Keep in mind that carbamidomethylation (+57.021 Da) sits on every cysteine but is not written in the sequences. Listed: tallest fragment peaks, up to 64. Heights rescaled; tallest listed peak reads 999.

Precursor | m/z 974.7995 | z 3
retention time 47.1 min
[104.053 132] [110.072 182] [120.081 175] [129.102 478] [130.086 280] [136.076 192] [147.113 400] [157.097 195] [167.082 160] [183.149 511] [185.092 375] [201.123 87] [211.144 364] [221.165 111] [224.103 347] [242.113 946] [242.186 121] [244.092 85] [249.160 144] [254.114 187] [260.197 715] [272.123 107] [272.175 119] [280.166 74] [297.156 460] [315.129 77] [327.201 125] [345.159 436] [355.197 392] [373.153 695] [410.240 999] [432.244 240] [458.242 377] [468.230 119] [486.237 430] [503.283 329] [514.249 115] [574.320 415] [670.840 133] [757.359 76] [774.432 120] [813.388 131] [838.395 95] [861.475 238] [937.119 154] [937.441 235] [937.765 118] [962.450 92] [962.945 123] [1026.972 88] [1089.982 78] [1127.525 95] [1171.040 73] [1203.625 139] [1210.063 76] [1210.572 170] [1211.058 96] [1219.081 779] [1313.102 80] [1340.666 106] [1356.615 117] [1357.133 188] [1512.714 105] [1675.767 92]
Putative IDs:
  LPSGMPSSLETFYGDHNDISSIAAGDLK | 0.99
Elemental formula: C127H196N32O45S | Error: +0.5 ppm | Matched intensity: 78% | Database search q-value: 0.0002 | Neutral mass: 2921.377 Da | Order taken from the database: L1-P2, P6-S8, T11-F12, G14-D15, N17-I19, S21-I22, G25-D26
Annotation:
- 147.113: y1
- 260.197: y2
- 432.244: y4
- 503.283: y5
- 574.320: y6
- 774.432: y8
- 861.475: y9
- 1203.625: y12
- 1340.666: y13
- 670.840: y13++
- 1512.714: y15
- 1675.767: y16
- 838.395: y16++
- 962.450: y18++
- 1026.972: y19++
- 1219.081: y23++
- 1313.102: y25++
- 1356.615: y26++
- 211.144: b2
- 355.197: b4
- 486.237: b5
- 757.359: b8
- 1210.572: b23++
- 129.102: y1-H2O
- 130.086: y1-NH3
- 242.186: y2-H2O
- 1210.063: y23-H2O++
- 280.166: b3-H2O
- 468.230: b5-H2O
- 183.149: a2
- 327.201: a4
- 458.242: a5
- 157.097: internal PS-CO
- 167.082: internal PS-H2O
- 185.092: internal PS
- 201.123: internal SL
- 224.103: internal PSG-H2O
- 242.113: internal PSG
- 244.092: internal AGD
- 254.114: internal PSS-H2O
- 272.123: internal PSS
- 315.129: internal AAGD
- 373.153: internal PSGM
- 514.249: internal PSSLE
- 104.053: Imm-M
- 110.072: Imm-H
- 120.081: Imm-F
- 136.076: Imm-Y
- 962.945: y18++ isotope

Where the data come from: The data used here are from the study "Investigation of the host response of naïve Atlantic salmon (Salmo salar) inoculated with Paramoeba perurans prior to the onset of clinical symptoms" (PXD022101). Origin (species): Salmo salar. The protein sample was treated with trypsin for digestion. Acquisition: HCD on Q Exactive.